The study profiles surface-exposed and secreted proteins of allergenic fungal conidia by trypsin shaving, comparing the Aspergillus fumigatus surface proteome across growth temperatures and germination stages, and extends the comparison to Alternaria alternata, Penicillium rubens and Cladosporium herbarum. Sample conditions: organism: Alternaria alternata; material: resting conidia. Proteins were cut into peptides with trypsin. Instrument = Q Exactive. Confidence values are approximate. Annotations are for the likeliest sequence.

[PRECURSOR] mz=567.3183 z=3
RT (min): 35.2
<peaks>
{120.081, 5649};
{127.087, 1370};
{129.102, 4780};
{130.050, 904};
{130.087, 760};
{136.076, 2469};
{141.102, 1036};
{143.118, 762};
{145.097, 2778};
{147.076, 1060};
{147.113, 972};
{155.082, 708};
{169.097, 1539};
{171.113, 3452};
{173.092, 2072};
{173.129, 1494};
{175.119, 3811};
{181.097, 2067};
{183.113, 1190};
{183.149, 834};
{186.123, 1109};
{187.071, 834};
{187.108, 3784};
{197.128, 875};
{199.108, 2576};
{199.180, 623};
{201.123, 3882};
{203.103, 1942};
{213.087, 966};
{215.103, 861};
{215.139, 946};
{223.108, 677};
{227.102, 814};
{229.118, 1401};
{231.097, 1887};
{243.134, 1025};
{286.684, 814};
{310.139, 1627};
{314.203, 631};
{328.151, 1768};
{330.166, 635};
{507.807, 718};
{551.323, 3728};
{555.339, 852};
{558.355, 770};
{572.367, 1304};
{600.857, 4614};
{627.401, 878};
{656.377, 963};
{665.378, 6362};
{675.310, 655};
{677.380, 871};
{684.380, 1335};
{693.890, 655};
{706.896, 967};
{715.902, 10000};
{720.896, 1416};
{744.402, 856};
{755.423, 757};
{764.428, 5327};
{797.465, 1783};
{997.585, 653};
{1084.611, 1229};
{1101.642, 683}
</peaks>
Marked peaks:
175.119 → y1 +R
572.367 → y4 +QRI
286.684 → y4^2
507.807 → y8^2
1101.642 → y9 +S
551.323 → y9^2
600.857 → y10^2 +V
665.378 → y11^2 +E
715.902 → y12^2 +T
764.428 → y13^2 +P
173.092 → b2 +AT
555.339 → y4-NH3
684.380 → y5-NH3
797.465 → y6-NH3
997.585 → y8-NH3
1084.611 → y9-NH3
656.377 → y11-H2O^2
706.896 → y12-H2O^2
755.423 → y13-H2O^2
155.082 → b2-H2O
145.097 → a2
169.097 → int VS-H2O
171.113 → int TP-CO
173.129 → int SI-CO
181.097 → int TP-H2O
183.113 → int SI-H2O
187.108 → int VS
199.108 → int TP
201.123 → int SI
203.103 → int TE-CO
213.087 → int TE-H2O
215.139 → int LE-CO
229.118 → int EV
231.097 → int TE
243.134 → int LE
310.139 → int PTE-H2O
328.151 → int PTE
330.166 → int TEV
Top hit: ATPTEVSSILEQRIR (near certain)
Error: +3.9 ppm | Share of listed intensity explained: 72% | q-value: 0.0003 | Order taken from the database: A1-T2, S8-E11, Q12-I14